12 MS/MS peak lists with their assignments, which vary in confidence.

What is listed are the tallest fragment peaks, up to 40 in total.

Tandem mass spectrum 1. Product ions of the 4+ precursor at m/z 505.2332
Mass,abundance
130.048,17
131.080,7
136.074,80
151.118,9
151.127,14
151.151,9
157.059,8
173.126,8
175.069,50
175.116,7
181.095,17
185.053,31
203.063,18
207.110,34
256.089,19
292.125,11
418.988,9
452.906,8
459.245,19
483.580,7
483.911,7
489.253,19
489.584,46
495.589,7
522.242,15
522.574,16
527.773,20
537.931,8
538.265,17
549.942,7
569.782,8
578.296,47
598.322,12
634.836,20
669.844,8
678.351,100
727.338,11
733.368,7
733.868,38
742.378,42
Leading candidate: DSAYQSITHYRPVS(+79.97)ASR
How sure: low
Could also be: DSAYQSITHYRPVSAS(+79.97)R (low)
Too few site-determining ions to place the modification firmly.
Peak identities (best match):
| m/z | ion |
|---|---|
| 136.074 | imm Y |
| 175.069 | a2 |
| 175.116 | y1 |
| 185.053 | b2-H2O |
| 203.063 | b2 |
| 256.089 | b3-H2O |
| 292.125 | YQ internal |
| 459.245 | y8-H3PO4^2 |
| 527.773 | y9-H3PO4^2 |
| 578.296 | y10-H3PO4^2 |
| 598.322 | y6-H3PO4 |
| 634.836 | y11-H3PO4^2 |
| 678.351 | y12-H3PO4^2 |
| 727.338 | y12^2 |
| 742.378 | y13-H3PO4^2 |

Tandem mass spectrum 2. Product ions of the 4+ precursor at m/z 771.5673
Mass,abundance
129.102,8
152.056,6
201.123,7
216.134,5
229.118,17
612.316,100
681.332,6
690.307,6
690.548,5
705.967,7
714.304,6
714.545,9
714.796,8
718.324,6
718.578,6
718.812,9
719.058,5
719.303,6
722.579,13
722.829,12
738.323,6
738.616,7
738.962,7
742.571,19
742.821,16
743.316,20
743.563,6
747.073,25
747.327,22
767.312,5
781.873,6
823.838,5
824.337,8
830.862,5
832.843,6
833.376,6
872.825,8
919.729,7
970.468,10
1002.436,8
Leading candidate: not identified

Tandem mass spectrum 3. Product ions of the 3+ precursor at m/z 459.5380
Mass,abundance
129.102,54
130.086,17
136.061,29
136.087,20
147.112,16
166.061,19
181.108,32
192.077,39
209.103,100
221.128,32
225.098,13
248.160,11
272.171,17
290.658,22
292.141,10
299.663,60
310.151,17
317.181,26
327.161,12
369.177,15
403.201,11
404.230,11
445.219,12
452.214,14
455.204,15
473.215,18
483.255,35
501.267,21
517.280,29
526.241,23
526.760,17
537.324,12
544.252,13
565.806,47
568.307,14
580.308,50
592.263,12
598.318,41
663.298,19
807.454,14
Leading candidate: AHTFSHPPS(+79.97)STK
How sure: moderate
Could also be: AHTFSHPPSS(+79.97)TK (very low)
Too few site-determining ions to place the modification firmly.
Peak identities (best match):
| m/z | ion |
|---|---|
| 129.102 | y1-H2O |
| 130.086 | y1-NH3 |
| 147.112 | y1 |
| 181.108 | a2 |
| 209.103 | b2 |
| 225.098 | SH internal |
| 248.160 | y2 |
| 292.141 | b3-H2O |
| 299.663 | y6-H3PO4^2 |
| 310.151 | b3 |
| 317.181 | y3-H2O |
| 473.215 | HTFS internal |
| 501.267 | y5-H3PO4 |
| 526.241 | b5-H2O |
| 544.252 | b5 |
| 598.318 | y6-H3PO4 |
| 663.298 | b6-H2O |

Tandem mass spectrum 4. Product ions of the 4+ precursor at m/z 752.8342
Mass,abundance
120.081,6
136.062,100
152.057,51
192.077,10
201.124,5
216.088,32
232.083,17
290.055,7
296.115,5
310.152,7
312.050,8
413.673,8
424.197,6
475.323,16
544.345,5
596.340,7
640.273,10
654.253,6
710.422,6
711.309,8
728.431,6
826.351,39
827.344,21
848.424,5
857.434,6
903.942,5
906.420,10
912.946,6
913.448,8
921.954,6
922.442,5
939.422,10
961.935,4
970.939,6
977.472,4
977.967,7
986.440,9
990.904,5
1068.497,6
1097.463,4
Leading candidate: not identified

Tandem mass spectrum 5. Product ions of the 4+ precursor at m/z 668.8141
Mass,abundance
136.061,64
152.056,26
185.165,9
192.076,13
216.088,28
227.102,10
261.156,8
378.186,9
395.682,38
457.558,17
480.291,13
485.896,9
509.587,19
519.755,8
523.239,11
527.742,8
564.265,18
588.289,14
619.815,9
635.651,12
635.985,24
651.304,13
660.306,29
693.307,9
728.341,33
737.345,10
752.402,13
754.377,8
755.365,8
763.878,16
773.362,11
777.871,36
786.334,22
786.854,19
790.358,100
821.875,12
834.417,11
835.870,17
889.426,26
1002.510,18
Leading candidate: unknown

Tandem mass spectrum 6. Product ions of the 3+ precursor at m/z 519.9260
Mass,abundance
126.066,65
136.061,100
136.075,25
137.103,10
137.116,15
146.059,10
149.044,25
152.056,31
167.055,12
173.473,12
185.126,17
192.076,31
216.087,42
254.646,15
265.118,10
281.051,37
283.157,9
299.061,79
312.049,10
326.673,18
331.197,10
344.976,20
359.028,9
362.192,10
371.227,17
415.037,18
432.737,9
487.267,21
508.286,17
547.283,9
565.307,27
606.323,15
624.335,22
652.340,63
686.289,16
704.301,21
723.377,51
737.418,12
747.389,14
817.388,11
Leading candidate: R(+10.01)LSS(+79.97)TSLASGHSVR(+10.01)
How sure: low
Could also be: R(+10.01)LS(+79.97)STSLASGHSVR(+10.01) (very low); R(+10.01)LSST(+79.97)SLASGHSVR(+10.01) (very low); R(+10.01)LSSTS(+79.97)LASGHSVR(+10.01) (very low)
Too few site-determining ions to place the modification firmly.
Peak identities (best match):
| m/z | ion |
|---|---|
| 185.126 | y1 |
| 254.646 | y4^2 |
| 283.157 | y5^2 |
| 326.673 | y6^2 |
| 362.192 | y7^2 |
| 371.227 | y3 |
| 487.267 | parent-H3PO4^3 |
| 508.286 | y4 |
| 565.307 | y5 |
| 624.335 | b6-H3PO4 |
| 652.340 | y6 |
| 704.301 | b6-H2O |
| 723.377 | y7 |
| 737.418 | b7-H3PO4 |
| 817.388 | b7-H2O |

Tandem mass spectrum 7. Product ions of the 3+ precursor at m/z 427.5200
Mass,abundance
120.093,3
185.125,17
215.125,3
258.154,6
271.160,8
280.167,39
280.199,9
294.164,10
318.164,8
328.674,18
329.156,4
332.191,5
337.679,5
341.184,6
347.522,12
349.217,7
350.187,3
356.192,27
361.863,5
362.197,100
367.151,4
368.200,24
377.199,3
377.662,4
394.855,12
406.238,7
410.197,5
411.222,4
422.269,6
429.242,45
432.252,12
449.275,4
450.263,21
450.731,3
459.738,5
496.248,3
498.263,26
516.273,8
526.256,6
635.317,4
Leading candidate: R(+10.01)LS(+79.97)THS(+79.97)PFR(+10.01)
How sure: high
Could also be: R(+10.01)LST(+79.97)HS(+79.97)PFR(+10.01) (very low)
Too few site-determining ions to place the modification firmly.
Modifications: a heavy SILAC label on R1, phosphorylation on S3, phosphorylation on S6 and a heavy SILAC label on R9
Explained intensity: 35%
Peak identities (best match):
| m/z | ion |
|---|---|
| 185.125 | y1 |
| 215.125 | y3^2 |
| 280.199 | b2 |
| 294.164 | b5-H3PO4^2 |
| 318.164 | y5-H3PO4^2 |
| 332.191 | y2 |
| 349.217 | b3-H3PO4 |
| 367.151 | y5^2 |
| 377.662 | b6-H3PO4^2 |
| 394.855 | parent-H3PO4^3 |
| 429.242 | y3 |
| 450.263 | b4-H3PO4 |
| 498.263 | y4-H3PO4 |
| 635.317 | y5-H3PO4 |

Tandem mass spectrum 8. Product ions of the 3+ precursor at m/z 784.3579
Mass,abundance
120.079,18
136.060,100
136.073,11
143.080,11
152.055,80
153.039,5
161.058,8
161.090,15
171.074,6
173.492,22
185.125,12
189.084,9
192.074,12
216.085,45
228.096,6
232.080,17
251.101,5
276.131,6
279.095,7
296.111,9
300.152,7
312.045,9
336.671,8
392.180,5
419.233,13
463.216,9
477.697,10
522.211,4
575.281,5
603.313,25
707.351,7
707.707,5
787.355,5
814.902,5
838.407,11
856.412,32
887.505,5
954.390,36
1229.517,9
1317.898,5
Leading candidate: none found

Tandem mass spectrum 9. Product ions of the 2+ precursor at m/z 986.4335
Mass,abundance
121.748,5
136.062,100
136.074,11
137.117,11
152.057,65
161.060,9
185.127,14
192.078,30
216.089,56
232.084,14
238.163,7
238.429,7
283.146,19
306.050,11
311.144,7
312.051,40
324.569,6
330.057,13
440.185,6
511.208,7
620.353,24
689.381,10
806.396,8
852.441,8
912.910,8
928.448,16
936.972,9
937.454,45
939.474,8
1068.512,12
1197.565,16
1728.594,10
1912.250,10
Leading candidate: FYETK(+8.01)EESYS(+79.97)PSK(+8.01)DR(+10.01)
How sure: high
Modifications: a heavy SILAC label on K5, phosphorylation on S10, a heavy SILAC label on K13 and a heavy SILAC label on R15
Explained intensity: 32%
Peak identities:
| m/z | ion |
|---|---|
| 136.074 | imm Y |
| 185.127 | y1 |
| 283.146 | a2 |
| 311.144 | b2 |
| 440.185 | b3 |
| 620.353 | y5 |
| 689.381 | y6-H3PO4 |
| 806.396 | b6 |
| 852.441 | y7-H3PO4 |
| 912.910 | y14^2 |
| 937.454 | parent-H3PO4^2 |
| 939.474 | y8-H3PO4 |
| 1068.512 | y9-H3PO4 |
| 1197.565 | y10-H3PO4 |

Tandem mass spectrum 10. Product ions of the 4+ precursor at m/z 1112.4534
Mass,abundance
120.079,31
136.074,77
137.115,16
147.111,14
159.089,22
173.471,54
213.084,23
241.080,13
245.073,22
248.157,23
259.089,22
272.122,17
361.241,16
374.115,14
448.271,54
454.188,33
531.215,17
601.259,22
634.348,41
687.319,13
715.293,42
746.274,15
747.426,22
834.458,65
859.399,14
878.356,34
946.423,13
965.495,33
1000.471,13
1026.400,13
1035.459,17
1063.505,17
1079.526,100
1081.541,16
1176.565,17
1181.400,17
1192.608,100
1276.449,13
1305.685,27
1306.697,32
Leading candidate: no peptide assigned

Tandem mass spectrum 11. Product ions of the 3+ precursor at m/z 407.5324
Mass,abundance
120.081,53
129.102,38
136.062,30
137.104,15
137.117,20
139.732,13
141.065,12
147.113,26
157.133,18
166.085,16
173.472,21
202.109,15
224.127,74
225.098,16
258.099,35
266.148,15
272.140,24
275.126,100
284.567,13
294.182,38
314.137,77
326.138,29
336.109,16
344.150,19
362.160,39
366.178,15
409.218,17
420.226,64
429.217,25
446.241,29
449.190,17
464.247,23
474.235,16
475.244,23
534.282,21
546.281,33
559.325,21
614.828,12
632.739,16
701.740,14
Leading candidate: HHSLALTS(+79.97)FK
How sure: moderate
Could also be: HHSLALT(+79.97)SFK (very low)
Too few site-determining ions to place the modification firmly.
Peak identities (best match):
| m/z | ion |
|---|---|
| 120.081 | imm F |
| 129.102 | y1-H2O |
| 147.113 | y1 |
| 275.126 | b2 |
| 294.182 | y2 |
| 344.150 | b3-H2O |
| 362.160 | b3 |
| 409.218 | HSLA internal |
| 464.247 | y4-H3PO4 |
| 475.244 | b4 |
| 546.281 | b5 |

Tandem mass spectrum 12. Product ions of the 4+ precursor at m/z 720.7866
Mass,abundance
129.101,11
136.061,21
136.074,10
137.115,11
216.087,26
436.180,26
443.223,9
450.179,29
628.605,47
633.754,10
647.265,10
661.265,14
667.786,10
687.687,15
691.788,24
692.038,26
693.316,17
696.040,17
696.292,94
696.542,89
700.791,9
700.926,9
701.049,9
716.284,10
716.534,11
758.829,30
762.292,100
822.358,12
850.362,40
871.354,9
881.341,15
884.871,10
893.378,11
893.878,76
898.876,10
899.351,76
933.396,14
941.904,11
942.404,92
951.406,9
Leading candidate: unidentified

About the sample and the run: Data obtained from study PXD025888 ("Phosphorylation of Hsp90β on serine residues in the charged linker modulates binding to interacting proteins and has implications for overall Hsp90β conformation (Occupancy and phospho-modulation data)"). Material from Homo sapiens was analysed. MS/MS acquired on Orbitrap Fusion.